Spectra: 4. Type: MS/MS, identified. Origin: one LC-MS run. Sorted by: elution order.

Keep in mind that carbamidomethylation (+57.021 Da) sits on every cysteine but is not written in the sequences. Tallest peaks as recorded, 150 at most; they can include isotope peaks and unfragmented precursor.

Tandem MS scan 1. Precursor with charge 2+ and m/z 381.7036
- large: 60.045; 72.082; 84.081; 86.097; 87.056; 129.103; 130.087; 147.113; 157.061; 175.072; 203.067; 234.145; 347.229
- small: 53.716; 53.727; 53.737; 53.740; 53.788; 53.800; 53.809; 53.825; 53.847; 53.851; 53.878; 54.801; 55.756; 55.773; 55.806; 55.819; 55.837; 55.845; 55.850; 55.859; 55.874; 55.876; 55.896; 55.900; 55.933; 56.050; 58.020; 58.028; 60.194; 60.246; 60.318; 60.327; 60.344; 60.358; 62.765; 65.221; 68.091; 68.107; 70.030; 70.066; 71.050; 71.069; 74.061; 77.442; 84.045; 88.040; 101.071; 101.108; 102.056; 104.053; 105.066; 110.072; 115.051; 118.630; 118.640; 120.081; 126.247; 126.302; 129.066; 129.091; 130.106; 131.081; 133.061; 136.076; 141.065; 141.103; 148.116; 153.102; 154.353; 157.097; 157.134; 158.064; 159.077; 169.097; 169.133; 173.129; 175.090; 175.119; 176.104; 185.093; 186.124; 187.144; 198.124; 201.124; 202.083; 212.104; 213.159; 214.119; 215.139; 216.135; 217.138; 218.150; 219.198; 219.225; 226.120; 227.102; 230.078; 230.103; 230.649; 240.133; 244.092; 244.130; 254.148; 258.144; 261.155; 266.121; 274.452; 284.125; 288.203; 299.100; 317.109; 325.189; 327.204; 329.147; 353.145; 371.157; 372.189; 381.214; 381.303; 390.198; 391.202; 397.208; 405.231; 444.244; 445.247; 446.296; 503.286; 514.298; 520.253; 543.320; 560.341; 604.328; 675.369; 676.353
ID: SDNVLSK
Estimated probability: 99%
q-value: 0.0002
What each peak is: 129.103 -> y1-H2O, 60.045 -> a1, 234.145 -> y2, 147.113 -> y1, 72.082 -> V immonium, 86.097 -> L/I immonium, 84.081 -> K-NH3 immonium, 347.229 -> y3, 87.056 -> N immonium, 203.067 -> b2, 175.072 -> a2, 130.087 -> y1-NH3, 560.341 -> y5, 130.106 -> y1-H2O 13C, 329.147 -> internal DNV, 216.135 -> y2-H2O, 88.040 -> D immonium, 446.296 -> y4, 317.109 -> b3, 215.139 -> y4-NH3 2+, 327.204 -> internal NVL, 148.116 -> y1 13C, 299.100 -> b3-H2O, 543.320 -> y5-NH3, 675.369 -> y6, 217.138 -> y2-H2O 13C, 101.108 -> K immonium

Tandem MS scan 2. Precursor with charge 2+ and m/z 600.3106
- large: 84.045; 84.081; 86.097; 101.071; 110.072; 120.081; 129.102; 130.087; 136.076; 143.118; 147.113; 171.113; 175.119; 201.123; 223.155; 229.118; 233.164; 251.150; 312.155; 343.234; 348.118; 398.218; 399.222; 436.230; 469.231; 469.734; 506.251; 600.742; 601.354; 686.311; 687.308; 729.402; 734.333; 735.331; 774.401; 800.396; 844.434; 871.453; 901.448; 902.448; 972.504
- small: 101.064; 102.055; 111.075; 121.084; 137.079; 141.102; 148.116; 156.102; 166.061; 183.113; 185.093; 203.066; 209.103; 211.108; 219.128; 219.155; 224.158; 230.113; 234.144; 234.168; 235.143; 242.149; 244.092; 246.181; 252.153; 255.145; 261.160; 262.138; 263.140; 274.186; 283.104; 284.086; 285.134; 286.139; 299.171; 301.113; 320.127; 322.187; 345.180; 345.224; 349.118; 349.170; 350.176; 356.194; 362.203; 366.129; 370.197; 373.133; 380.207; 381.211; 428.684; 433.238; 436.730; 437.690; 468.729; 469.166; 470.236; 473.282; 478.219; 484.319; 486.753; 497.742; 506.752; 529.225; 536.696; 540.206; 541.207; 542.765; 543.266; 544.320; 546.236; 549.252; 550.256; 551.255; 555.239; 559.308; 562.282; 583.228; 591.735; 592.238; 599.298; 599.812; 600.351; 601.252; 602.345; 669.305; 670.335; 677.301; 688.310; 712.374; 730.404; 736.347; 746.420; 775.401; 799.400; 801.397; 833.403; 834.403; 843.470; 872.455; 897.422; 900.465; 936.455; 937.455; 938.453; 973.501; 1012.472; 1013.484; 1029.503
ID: GLQGDQGAQAVR
Estimated probability: 99%
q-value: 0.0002
What each peak is: 901.448 -> y9, 86.097 -> L/I immonium, 143.118 -> a2, 101.071 -> Q immonium, 729.402 -> y7, 84.045 -> Q-NH3 immonium, 175.119 -> y1, 902.448 -> y9 13C, 506.251 -> y10-H2O 2+, 171.113 -> b2, 844.434 -> y8, 345.224 -> y3, 506.752 -> y10-H2O 2+ 13C, 473.282 -> y4, 544.320 -> y5, 274.186 -> y2, 730.404 -> y7 13C, 301.113 -> internal QGD, 712.374 -> y7-NH3, 1029.503 -> y10, 1012.472 -> y10-NH3, 299.171 -> b3, 1013.484 -> y10-NH3 13C, 356.194 -> b4
Likely also present: IFHIHAESDK, charge 2, m/z 598.81; its peaks: 147.113 -> y1, 261.160 -> b2, 262.138 -> y2, 349.170 -> y3, 398.218 -> b3, 549.252 -> y5, 686.311 -> y6, 799.400 -> y7, 936.455 -> y8

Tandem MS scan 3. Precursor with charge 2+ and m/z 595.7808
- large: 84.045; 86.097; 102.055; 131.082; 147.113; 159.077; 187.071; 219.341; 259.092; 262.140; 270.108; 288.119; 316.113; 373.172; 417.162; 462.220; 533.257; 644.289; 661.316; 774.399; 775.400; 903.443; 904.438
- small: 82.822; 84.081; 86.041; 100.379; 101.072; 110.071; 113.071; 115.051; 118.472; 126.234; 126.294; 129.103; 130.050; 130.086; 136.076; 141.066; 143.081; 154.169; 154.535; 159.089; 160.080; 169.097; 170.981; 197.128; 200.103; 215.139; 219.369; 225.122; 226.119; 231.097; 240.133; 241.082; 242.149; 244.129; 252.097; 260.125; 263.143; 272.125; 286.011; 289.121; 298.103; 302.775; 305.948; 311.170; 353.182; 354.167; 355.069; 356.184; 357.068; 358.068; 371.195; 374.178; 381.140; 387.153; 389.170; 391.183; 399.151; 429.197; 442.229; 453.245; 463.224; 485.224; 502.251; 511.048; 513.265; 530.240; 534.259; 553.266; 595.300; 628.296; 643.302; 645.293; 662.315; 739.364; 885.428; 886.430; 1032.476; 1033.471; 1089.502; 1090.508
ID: TGEELQAAEDK
Estimated probability: 99%
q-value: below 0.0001
What each peak is: 159.077 -> b2, 774.399 -> y7, 533.257 -> y5, 903.443 -> y8, 262.140 -> y2, 644.289 -> y6-NH3, 462.220 -> y4, 661.316 -> y6, 288.119 -> b3, 102.055 -> E immonium, 131.082 -> a2, 187.071 -> internal GE, 417.162 -> b4, 316.113 -> internal GEE, 259.092 -> internal EE, 775.400 -> y7 13C, 84.045 -> E-H2O immonium, 373.172 -> y3-H2O, 904.438 -> y8 13C, 147.113 -> y1, 86.097 -> L/I immonium, 270.108 -> b3-H2O, 391.183 -> y3, 643.302 -> y6-H2O, 129.103 -> y1-H2O, 399.151 -> b4-H2O, 662.315 -> y6 13C, 1032.476 -> y9, 1089.502 -> y10, 84.081 -> K-NH3 immonium, 242.149 -> internal LQ, 885.428 -> y8-H2O, 534.259 -> y5 13C, 645.293 -> y6-NH3 13C, 241.082 -> internal EE-H2O, 130.086 -> y1-NH3, 141.066 -> b2-H2O, 1090.508 -> y10 13C, 463.224 -> y4 13C, 260.125 -> a3, 886.430 -> y8-H2O 13C, 231.097 -> internal EE-CO, 387.153 -> internal AAED, 298.103 -> internal GEE-H2O, 101.072 -> Q immonium, 1033.471 -> y9 13C, 244.129 -> y2-H2O, 353.182 -> internal ELQ-H2O, 289.121 -> b3 13C, 263.143 -> y2 13C, 371.195 -> internal ELQ, 429.197 -> internal GEEL, 200.103 -> internal QA, 442.229 -> internal ELQA, 160.080 -> b2 13C, 143.081 -> internal AA, 374.178 -> y3-H2O 13C, 272.125 -> internal AAE

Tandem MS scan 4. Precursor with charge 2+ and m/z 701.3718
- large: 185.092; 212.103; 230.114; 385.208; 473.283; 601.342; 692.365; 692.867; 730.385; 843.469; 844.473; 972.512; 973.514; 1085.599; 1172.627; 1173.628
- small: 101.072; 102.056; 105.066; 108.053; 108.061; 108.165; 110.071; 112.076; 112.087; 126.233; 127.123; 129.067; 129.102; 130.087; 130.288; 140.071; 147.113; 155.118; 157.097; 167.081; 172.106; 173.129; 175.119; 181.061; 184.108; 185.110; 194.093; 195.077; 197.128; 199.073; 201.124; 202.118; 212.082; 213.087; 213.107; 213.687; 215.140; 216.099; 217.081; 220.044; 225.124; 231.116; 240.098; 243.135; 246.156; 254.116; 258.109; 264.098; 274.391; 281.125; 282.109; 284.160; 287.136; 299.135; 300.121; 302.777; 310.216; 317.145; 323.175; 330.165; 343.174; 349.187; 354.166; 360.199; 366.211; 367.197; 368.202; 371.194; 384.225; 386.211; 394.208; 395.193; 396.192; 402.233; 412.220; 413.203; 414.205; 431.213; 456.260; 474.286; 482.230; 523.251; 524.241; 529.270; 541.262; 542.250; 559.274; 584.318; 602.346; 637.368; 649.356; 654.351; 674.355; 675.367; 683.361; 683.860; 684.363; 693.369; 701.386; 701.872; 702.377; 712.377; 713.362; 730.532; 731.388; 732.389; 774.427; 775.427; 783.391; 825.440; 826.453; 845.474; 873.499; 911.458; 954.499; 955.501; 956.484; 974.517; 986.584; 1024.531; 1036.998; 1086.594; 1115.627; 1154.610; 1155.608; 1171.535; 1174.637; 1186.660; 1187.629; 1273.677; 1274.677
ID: QTSIEIEQLNAR
Estimated probability: 99%
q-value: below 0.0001
What each peak is: 972.512 -> y8, 730.385 -> y6, 843.469 -> y7, 1172.627 -> y10, 692.365 -> p-H2O 2+, 601.342 -> y5, 973.514 -> y8 13C, 692.867 -> p-H2O 2+ 13C, 1173.628 -> y10 13C, 1085.599 -> y9, 230.114 -> b2, 212.103 -> b2-H2O, 473.283 -> y4, 844.473 -> y7 13C, 413.203 -> b4-NH3, 954.499 -> y8-H2O, 731.388 -> y6 13C, 360.199 -> y3, 173.129 -> internal SI-CO, 299.135 -> b3-H2O, 175.119 -> y1, 1086.594 -> y9 13C, 202.118 -> a2, 541.262 -> b5-H2O, 542.250 -> b5-NH3, 412.220 -> b4-H2O, 243.135 -> internal IE, 246.156 -> y2, 213.087 -> b2-NH3, 955.501 -> y8-H2O 13C, 602.346 -> y5 13C, 1273.677 -> y11, 693.369 -> p-H2O 2+ 13C2, 974.517 -> y8 13C2, 215.140 -> internal IE-CO, 317.145 -> b3, 330.165 -> internal SIE, 713.362 -> y6-NH3, 1174.637 -> y10 13C2, 101.072 -> a1, 201.124 -> internal SI, 712.377 -> y6-H2O, 1274.677 -> y11 13C, 584.318 -> y5-NH3, 654.351 -> b6-H2O, 845.474 -> y7 13C2, 414.205 -> b4-NH3 13C, 371.194 -> internal IEQ, 559.274 -> b5, 456.260 -> y4-NH3, 1154.610 -> y10-H2O, 783.391 -> b7-H2O, 240.098 -> internal EQ-H2O, 231.116 -> b2 13C, 1155.608 -> y10-H2O 13C, 732.389 -> y6 13C2, 343.174 -> y3-NH3, 474.286 -> y4 13C, 1024.531 -> b9-H2O, 102.056 -> E immonium, 300.121 -> b3-NH3, 258.109 -> internal EQ, 431.213 -> internal TSIE, 225.124 -> internal IE-H2O, 112.087 -> R-NH3 immonium, 213.107 -> b2-H2O 13C

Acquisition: Source organism: Drosophila melanogaster. Conditions of this sample: material: flight muscle. Proteins were proteolysed with trypsin. The peptide ions were fragmented by HCD; the mass spectrometer was Q Exactive HF.